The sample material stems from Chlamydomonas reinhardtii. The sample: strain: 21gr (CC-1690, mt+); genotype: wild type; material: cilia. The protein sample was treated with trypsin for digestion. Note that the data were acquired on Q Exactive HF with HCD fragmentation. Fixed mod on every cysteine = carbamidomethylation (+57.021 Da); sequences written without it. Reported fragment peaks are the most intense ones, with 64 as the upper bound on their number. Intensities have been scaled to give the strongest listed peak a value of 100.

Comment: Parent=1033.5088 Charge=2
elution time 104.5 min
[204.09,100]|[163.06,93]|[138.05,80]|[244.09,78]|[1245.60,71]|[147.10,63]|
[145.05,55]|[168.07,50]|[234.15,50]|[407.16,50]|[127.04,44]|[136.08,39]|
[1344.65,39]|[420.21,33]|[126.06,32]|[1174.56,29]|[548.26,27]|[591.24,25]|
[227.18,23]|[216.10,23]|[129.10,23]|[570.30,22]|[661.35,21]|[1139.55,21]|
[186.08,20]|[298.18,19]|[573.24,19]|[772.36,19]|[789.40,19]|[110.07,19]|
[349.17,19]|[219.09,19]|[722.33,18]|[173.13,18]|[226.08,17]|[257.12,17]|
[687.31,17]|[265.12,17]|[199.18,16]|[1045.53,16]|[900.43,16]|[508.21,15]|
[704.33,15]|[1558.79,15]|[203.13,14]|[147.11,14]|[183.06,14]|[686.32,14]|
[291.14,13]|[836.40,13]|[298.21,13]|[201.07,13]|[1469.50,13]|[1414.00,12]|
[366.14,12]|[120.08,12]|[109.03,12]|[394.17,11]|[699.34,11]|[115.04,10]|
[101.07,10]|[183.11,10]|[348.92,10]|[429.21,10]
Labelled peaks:
y1	147.11
y2	234.15
y3	349.17
y4	420.21
y5	548.26
y6	661.35
y7	789.40
y9	1045.53
y10	1174.56
y11	1245.60
y14	1558.79
b2	244.09
b3	407.16
b4	508.21
b6	722.33
y1-H2O	129.10
y8-NH3	900.43
b2-H2O	226.08
b5-H2O	591.24
b6-H2O	704.33
a2	216.10
Imm-Q	101.07
Imm-Y	136.08
Candidate sequences: {"NEYTTLVAEQQQLQADSK": "99%"}
Elemental formula: C87H140N24O34
Calculated mass: 2064.9964 Da
Precursor error: +3.2 ppm
Protein: Intraflagellar transport protein 74 (IFT74, Q6RCE1)
Position in protein: 270-287
Species: Chlamydomonas reinhardtii
Order not shown by the fragments: N1-E2, T5-L6